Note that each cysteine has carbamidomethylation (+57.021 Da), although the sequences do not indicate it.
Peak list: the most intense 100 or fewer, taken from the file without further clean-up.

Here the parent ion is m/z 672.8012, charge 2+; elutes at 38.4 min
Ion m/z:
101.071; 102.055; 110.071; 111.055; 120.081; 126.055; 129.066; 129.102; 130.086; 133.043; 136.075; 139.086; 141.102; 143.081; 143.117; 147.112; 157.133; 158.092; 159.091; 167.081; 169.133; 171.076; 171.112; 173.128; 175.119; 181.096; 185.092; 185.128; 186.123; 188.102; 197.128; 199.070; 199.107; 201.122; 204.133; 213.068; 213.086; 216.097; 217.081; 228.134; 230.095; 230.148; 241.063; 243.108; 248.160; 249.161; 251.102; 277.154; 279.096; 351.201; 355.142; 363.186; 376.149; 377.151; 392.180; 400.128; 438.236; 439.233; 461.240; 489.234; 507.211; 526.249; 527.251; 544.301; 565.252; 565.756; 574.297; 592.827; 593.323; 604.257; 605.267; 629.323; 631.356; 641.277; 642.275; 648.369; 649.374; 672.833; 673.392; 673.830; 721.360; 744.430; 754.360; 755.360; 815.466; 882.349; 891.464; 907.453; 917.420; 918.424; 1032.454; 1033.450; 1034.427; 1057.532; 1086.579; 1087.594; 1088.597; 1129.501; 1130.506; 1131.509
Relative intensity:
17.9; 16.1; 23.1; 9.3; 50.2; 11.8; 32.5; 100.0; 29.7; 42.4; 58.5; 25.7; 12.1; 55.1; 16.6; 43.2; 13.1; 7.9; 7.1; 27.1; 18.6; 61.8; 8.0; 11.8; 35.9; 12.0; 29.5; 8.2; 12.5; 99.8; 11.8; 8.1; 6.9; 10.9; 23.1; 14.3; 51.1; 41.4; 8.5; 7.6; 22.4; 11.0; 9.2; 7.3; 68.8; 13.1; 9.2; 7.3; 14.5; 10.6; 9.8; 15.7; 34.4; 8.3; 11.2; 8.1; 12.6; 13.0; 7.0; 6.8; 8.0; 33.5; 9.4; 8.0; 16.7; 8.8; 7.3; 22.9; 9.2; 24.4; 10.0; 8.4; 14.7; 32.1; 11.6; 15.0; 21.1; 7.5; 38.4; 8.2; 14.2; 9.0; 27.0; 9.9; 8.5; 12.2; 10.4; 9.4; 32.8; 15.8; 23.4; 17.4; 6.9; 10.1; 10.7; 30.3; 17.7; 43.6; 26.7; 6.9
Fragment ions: 129.10: y1-H2O+, 188.10: a2+, 248.16: y2+, 136.08: imm. Y, 1129.50: y9+, 147.11: y1+, 216.10: b2+, 376.15: internal PDY, 526.25: y4+, 917.42: y7+, 641.28: y5+, 130.09: y1-NH3+, 754.36: y6+, 1130.51: y9+ iso1, 604.26: internal PDYLD, 1032.45: y8+, 1033.45: y8+ iso1, 565.25: y9++, 918.42: y7+ iso1, 363.19: y3+, 249.16: y2+ iso1, 642.28: y5+ iso1, 392.18: internal DYL, 230.15: y2-H2O+, 755.36: y6+ iso1, 527.25: y4+ iso1, 565.76: y9++ iso1, 377.15: internal PDY iso1, 199.07: b2-NH3+, 1131.51: y9+ iso2, 489.23: internal PDYL
Leading candidate: NTPDYLDYDTK 99%
Mods: none
Elemental formula: C59H85N13O23
Matched intensity: 44%
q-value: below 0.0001
Protein's organism: Phaeodactylum tricornutum
Precursor neutral mass: 1343.588 Da
Residues the ladder does not order: N1-T2
Looks chimeric with: CPPVNQPLSFGK, charge 2, m/z 672.34; its peaks: 204.13: y2+, 351.20: y3+, 355.14: b3+, 438.24: y4+, 648.37: y6+

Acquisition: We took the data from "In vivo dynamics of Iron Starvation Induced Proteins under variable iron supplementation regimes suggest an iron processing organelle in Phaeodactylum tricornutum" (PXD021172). Organism of origin: Phaeodactylum tricornutum. Recorded for this sample: material: cells. The peptides come from proteins digested with trypsin. Acquisition was done on Q Exactive Plus.